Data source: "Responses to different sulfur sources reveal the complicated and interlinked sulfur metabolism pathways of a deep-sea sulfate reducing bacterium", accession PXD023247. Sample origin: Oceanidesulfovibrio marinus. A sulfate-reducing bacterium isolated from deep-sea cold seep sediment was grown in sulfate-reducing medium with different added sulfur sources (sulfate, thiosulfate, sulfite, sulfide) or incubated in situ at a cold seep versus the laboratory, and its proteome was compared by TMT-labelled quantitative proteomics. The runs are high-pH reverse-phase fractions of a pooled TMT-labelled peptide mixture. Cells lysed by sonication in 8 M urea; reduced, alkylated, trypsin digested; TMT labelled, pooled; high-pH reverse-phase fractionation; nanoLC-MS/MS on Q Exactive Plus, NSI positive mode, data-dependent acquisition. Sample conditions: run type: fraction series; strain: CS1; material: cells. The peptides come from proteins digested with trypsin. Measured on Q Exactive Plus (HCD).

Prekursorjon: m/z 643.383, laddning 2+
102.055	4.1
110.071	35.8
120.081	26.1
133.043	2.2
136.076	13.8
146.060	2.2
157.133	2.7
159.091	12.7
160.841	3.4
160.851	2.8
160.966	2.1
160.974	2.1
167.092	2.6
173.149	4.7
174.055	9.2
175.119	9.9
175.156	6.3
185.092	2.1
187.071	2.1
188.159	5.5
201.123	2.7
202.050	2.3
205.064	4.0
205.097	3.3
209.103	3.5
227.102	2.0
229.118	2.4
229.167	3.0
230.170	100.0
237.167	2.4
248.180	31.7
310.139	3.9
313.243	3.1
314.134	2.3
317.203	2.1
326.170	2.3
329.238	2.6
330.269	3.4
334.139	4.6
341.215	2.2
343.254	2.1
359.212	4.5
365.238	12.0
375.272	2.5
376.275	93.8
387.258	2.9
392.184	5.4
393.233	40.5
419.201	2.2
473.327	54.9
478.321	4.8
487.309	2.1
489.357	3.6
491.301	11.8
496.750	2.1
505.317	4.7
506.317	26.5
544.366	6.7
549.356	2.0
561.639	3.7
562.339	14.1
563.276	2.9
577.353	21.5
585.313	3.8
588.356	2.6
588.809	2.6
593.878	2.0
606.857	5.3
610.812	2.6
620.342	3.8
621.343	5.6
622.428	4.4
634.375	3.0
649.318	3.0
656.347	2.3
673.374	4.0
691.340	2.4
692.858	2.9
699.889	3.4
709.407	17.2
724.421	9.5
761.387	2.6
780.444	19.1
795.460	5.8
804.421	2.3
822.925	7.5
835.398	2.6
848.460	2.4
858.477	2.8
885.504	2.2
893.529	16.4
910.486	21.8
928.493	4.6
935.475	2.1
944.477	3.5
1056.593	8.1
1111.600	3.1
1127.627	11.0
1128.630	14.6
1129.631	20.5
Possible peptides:
* [TMT6plex]-YLAFADK[TMT6plex] [0.99]
Mods: a TMT 6/10/11-plex tag on the N-terminus and a TMT 6/10/11-plex tag on K7
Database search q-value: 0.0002
Taxon: Oceanidesulfovibrio marinus
Measured neutral mass: 1284.751 Da
Order not fixed by the main ion series: none
Fragment assignments: 376.275 y1 | 491.301 y2 | 562.339 y3 | 709.407 y4 | 780.444 y5 | 893.529 y6 | 393.233 b1 | 506.317 b2 | 577.353 b3 | 724.421 b4 | 795.460 b5 | 910.486 b6 | 365.238 a1 | 478.321 a2 | 549.356 a3 | 634.375 p-H2O^2 | 187.071 int AD | 334.139 int FAD | 120.081 imm(F) | 136.076 imm(Y) | 230.170 whole tag